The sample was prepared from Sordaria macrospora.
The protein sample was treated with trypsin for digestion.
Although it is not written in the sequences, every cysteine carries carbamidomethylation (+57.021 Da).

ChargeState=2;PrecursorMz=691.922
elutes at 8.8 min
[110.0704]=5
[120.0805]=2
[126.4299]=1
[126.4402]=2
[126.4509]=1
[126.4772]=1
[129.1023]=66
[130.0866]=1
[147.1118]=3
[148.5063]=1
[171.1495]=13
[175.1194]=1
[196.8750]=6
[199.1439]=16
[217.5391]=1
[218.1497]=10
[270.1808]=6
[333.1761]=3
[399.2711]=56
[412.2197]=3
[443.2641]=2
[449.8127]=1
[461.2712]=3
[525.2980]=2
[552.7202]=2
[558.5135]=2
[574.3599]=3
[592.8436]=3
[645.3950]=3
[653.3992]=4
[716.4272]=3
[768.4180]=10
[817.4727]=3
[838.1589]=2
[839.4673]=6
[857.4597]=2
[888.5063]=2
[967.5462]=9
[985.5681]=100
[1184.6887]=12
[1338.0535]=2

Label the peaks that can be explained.
129.1023 (y1-H2O); 130.0866 (y1-NH3); 147.1118 (y1); 171.1495 (a2); 199.1439 (b2); 218.1497 (y2); 270.1808 (b3); 333.1761 (y3); 412.2197 (int PATAA); 443.2641 (y4-H2O); 461.2712 (y4); 525.2980 (int PATAAL); 574.3599 (y5); 592.8436 (y12++); 645.3950 (y6); 716.4272 (y7); 817.4727 (y8); 888.5063 (y9); 967.5462 (y10-H2O); 985.5681 (y10); 1184.6887 (y12)

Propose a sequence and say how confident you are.
1. VVAKPATAALKDAK (confidence 99%)

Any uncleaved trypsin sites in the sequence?
Number missed: 1, directly after K11.

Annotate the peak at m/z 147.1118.
The peak at m/z 147.1118 is assigned to y1, which represents the last residue (K), charge 1+.

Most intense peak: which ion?
m/z 985.5681 = y10; the last 10 residues (PATAALKDAK), charge 1+.